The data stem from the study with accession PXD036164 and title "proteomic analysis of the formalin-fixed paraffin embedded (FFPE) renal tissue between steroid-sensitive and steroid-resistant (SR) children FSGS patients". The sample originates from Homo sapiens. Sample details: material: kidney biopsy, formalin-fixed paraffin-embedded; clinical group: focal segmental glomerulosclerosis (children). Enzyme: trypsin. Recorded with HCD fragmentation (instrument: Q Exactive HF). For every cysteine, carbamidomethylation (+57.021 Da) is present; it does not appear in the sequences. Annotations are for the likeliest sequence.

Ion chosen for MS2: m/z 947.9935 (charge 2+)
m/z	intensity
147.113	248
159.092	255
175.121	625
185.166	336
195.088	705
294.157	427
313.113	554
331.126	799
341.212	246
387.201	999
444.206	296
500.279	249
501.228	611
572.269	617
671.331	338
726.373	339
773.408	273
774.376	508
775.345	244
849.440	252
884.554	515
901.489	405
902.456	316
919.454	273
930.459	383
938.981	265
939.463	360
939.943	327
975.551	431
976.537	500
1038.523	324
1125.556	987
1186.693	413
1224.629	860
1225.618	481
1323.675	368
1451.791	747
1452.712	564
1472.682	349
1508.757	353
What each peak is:
175.121 → y1
387.201 → y3
500.279 → y4
773.408 → y7
1038.523 → y9
1125.556 → y10
1224.629 → y11
1323.675 → y12
726.373 → y14++
331.126 → b3
444.206 → b4
501.228 → b5
572.269 → b6
671.331 → b7
1508.757 → b15
313.113 → b3-H2O
938.981 → precursor-H2O++
939.463 → precursor-NH3++
Putative peptide: [Formyl]-SSQIGAVVSHQSSVIPDR - 0.85; something unlisted - 0.15
Formula: C79H131N25O29
Calculated mass: 1893.9545 Da
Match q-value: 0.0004
From protein: Pyridoxine-5'-phosphate oxidase (PNPO, Q9NVS9)
Neutral mass: 1893.972 Da
Order taken from the database: S1-Q3, H10-Q11, S12-V14, P16-D17